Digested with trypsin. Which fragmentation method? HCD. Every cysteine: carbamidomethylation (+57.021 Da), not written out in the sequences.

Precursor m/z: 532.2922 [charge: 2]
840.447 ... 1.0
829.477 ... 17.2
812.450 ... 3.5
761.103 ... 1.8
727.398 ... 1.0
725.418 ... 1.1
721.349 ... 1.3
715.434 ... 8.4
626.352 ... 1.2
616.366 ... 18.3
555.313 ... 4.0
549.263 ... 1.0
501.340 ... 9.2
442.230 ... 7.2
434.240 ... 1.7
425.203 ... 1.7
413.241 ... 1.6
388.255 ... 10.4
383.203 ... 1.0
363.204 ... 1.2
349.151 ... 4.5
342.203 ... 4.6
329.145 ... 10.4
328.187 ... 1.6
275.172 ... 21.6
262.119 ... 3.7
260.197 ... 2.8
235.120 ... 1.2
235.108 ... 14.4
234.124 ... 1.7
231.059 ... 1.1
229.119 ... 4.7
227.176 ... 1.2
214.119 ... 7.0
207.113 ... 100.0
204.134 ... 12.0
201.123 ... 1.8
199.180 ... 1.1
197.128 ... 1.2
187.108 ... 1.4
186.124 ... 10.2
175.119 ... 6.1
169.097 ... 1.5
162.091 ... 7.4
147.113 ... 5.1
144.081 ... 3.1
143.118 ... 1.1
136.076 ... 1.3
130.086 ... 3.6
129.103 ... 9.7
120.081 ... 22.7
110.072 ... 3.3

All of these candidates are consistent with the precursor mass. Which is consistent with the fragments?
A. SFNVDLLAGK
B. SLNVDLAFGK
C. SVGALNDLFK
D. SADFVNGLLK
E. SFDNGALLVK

Best fit: A

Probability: 99%
Fragment annotation:
mz,ion
120.081,Imm-F
129.103,y1-H2O
130.086,y1-NH3
147.113,y1
186.124,y2-H2O
187.108,y2-NH3
199.180,int(LL-CO)
201.123,int(DL-CO)
204.134,y2
207.113,a2
214.119,int(NV)
227.176,int(LL)
229.119,int(DL)
234.124,int(FN-CO)
235.108,b2
262.119,int(FN)
275.172,y3
328.187,int(VDL)
329.145,int(NVD)
342.203,int(DLL)
349.151,b3
388.255,y4
413.241,int(DLLA)
442.230,int(NVDL)
501.340,y5
616.366,y6
715.434,y7
812.450,y8-NH3
829.477,y8